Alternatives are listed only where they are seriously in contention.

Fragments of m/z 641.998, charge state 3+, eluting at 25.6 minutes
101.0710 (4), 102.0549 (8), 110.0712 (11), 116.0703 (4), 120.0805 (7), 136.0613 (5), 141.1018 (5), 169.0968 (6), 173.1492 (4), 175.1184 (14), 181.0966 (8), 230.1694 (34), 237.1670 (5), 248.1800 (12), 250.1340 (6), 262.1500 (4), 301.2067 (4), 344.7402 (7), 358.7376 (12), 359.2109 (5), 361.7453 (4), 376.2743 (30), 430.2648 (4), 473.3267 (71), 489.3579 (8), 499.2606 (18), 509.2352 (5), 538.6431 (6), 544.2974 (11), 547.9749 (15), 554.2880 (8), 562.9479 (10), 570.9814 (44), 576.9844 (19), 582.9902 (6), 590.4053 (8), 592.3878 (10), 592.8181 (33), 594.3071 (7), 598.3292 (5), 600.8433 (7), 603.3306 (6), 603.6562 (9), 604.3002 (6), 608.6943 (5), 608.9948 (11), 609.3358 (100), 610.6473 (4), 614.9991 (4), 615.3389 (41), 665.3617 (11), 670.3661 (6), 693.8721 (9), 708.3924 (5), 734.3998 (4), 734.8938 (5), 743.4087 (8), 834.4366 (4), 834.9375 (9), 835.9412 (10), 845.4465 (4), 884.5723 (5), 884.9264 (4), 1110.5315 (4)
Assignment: (tmt)-EK(tmt)PC(cam)NLEGVRS(ph)P
P(correct): 0.99
Alternative assignments: n/a
Modifications: a TMT 6/10/11-plex tag on the N-terminus, a TMT 6/10/11-plex tag on K2, carbamidomethylation on C4 and phosphorylation on S11 | Chemical formula: C73[13C]8H137N20[15N]2O27PS | Backbone bonds with an ion: 8 of 11 | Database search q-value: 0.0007 | Source protein: Uncharacterized protein (LOC100538160, A0AC58J0Z6) | Precursor neutral mass: 1922.972 Da | Residues whose order the peaks leave open: P3-N5, R10-S11
Peak assignments: 609.34 (p-H3PO4+++); 230.17 (intact tag); 358.74 (b_2++); 665.36 (b_7++); 544.30 (b_5++); 693.87 (b_8++); 102.05 (imm. E); 743.41 (b_9++); 600.84 (b_6++); 734.89 (b_9-NH3++); 359.21 (b_1); 734.40 (b_9-H2O++); 116.07 (y_1); 1110.53 (y_10-H3PO4)

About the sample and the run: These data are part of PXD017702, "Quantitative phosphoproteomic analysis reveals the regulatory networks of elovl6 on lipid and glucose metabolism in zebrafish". The sample was taken from Danio rerio. Sample details: material: liver; extract: IMAC phosphopeptide enrichment; tmt mix: wild type and elovl6 knockout livers. Protease: trypsin. For these measurements the instrument was Q Exactive Plus and fragmentation was done by HCD.